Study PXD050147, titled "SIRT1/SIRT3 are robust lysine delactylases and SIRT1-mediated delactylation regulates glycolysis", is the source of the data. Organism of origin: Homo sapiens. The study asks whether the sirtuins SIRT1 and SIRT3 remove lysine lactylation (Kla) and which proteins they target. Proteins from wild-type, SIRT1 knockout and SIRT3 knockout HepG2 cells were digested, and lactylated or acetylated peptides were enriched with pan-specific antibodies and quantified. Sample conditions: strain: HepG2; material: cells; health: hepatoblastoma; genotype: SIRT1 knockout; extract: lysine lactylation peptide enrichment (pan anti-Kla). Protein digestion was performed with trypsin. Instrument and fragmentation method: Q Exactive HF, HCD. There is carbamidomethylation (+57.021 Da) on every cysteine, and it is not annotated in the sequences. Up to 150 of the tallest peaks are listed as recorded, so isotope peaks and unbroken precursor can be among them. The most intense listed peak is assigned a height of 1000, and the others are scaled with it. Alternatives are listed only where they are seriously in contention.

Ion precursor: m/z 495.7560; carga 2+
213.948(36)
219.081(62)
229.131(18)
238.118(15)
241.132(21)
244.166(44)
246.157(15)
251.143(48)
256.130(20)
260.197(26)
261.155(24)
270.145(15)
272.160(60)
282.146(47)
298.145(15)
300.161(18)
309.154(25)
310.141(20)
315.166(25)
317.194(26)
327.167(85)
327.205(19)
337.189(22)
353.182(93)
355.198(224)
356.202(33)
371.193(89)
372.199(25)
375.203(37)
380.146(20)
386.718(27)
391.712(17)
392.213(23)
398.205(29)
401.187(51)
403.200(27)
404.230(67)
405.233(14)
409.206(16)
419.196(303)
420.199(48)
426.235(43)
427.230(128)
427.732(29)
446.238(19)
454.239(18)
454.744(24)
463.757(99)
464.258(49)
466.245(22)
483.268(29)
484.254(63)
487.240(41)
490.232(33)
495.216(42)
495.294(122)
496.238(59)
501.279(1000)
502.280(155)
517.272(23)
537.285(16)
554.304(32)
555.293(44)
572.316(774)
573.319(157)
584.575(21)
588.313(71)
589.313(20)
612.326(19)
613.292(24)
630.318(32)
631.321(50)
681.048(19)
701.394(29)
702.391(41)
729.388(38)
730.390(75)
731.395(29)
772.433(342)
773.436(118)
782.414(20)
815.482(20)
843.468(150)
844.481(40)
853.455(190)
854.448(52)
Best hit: M[Oxidation]AK[Lactyl]APSAAR
Posterior probability: 0.90
Alternatives: nothing close
Elemental formula: C40H71N13O14S | Theoretical neutral mass: 989.4964 Da | Intensity explained: 68% | Cleavages seen: 7 of 8 | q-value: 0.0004 | Organism: Homo sapiens | Precursor neutral mass: 989.497 Da
Peak assignments: b2+ at 219.081, y2-NH3+ at 229.131, internal APS-H2O at 238.118, internal AK[Lactyl]-CO at 244.166, y2+ at 246.157, y5++ at 251.143, internal APS at 256.130, internal AK[Lactyl] at 272.160, y3+ at 317.194, internal APSA at 327.167, b3-CH4SO+ at 355.198, b3-CH4SO+ 13C at 356.202, y7++ at 386.718, b3-H2O+ at 401.187, y4+ at 404.230, y4+ 13C at 405.233, b3+ at 419.196, b3+ 13C at 420.199, b4-CH4SO+ at 426.235, parent-CH4SO++ at 463.757, parent-CH4SO++ 13C at 464.258, y5-H2O+ at 483.268, y5-NH3+ at 484.254, parent-NH3++ at 487.240, b4+ at 490.232, y5+ at 501.279, y5+ 13C at 502.280, y6-H2O+ at 554.304, y6-NH3+ at 555.293, y6+ at 572.316, y6+ 13C at 573.319, y7+ at 772.433, y7+ 13C at 773.436, y8+ at 843.468